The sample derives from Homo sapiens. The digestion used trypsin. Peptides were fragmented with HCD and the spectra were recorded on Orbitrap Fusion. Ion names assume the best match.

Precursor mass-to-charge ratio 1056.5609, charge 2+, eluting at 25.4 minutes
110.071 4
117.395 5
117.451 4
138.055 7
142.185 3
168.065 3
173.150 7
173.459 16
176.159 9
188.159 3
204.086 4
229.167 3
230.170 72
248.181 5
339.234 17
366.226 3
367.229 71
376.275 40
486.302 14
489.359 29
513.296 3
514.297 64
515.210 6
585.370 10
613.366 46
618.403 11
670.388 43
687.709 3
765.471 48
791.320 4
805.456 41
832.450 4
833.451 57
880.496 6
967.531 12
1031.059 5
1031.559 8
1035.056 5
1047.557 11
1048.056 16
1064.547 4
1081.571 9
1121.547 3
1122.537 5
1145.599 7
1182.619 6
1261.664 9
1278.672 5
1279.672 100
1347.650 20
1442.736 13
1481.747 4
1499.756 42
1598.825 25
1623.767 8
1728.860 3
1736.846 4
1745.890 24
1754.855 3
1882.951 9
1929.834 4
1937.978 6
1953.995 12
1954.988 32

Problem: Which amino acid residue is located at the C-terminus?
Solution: Lysine, i.e. K.

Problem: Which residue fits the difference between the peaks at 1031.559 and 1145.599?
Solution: That is a gap of 114.040, so it matches asparagine (N) (residue mass 114.043).

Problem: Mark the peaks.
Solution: y(9) (1279.672); tag ion (230.170); b(1) (367.229); b(2) (514.297); b(5) (833.451); y(4) (765.471); b(3) (613.366); b(4) (670.388); y(11) (1499.756); a(5) (805.456); y(1) (376.275); y(2) (489.359); y(12) (1598.825); y(13) (1745.890); b(10) (1347.650); a(1) (339.234); precursor-NH3^2 (1048.056); a(2) (486.302); y(10) (1442.736); y(6) (967.531); precursor-H2O^2 (1047.557); y(3) (618.403); a(3) (585.370); y(7) (1081.571); y(9)-H2O (1261.664); b(12) (1623.767); b(7) (1031.559); b(8) (1145.599); PTNSD internal (515.210); y(5) (880.496); y(8) (1182.619); y(11)-H2O (1481.747); b(13) (1736.846); immonium H (110.071); y(7)-NH3 (1064.547); y(13)-NH3 (1728.860)

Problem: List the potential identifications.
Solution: [+229.1629]-HFVGYPTNSDFELK[+229.1629]
Conf.: 99%
Alternative assignments: -

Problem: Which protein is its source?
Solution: Prostaglandin reductase 1 (PTGR1, Q14914), residues 12 to 25.

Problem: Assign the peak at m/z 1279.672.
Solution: Ion: y(9). m/z: 1279.672. Corresponds to the last 9 residues (PTNSDFELK), charge 1+.

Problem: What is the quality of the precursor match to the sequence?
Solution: The calculated m/z is 1056.5619, so the error is -1.0 ppm.

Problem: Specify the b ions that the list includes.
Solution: b1, b2, b3, b4, b5, b7, b8, b10, b12 and b13.